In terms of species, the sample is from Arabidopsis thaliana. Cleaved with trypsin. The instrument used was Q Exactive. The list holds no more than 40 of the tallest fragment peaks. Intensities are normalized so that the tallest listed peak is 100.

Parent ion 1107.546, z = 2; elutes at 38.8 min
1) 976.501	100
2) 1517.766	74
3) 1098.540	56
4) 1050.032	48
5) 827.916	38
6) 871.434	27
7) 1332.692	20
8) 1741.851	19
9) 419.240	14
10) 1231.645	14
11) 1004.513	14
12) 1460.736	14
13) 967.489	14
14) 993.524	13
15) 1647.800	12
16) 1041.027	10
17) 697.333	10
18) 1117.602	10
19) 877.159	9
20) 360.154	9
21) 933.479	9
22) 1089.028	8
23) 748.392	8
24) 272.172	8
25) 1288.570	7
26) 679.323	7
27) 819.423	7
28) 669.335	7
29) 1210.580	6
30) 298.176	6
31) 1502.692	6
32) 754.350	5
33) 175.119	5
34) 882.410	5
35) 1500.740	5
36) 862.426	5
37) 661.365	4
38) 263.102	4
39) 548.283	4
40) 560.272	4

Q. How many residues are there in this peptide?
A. Residue count: 20.

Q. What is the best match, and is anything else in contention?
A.
  DFPLSHGQTNLANASLEFPR: near certain, 99%

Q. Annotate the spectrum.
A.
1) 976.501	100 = y18++
2) 1517.766	74 = y14
3) 1098.540	56 = p-H2O++
4) 1050.032	48 = y19++
5) 827.916	38 = y15++
6) 871.434	27 = y16++
7) 1332.692	20 = y12
8) 1741.851	19 = y16
9) 419.240	14 = y3
10) 1231.645	14 = y11
11) 1004.513	14 = y9
12) 1460.736	14 = y13
13) 967.489	14 = y18-H2O++
14) 993.524	13 = ?
15) 1647.800	12 = ?
16) 1041.027	10 = y19-H2O++
17) 697.333	10 = b6
18) 1117.602	10 = y10
19) 877.159	9 = ?
20) 360.154	9 = b3
21) 933.479	9 = y8
22) 1089.028	8 = ?
23) 748.392	8 = y6
24) 272.172	8 = y2
25) 1288.570	7 = ?
26) 679.323	7 = b6-H2O
27) 819.423	7 = ?
28) 669.335	7 = a6
29) 1210.580	6 = b11
30) 298.176	6 = internal PLS
31) 1502.692	6 = ?
32) 754.350	5 = b7
33) 175.119	5 = y1
34) 882.410	5 = b8
35) 1500.740	5 = y14-NH3
36) 862.426	5 = y16-H2O++
37) 661.365	4 = y5
38) 263.102	4 = b2
39) 548.283	4 = y4
40) 560.272	4 = b5

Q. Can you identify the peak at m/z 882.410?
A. The peak at m/z 882.410 is assigned to b8, which represents the first 8 residues (DFPLSHGQ), charge 1+.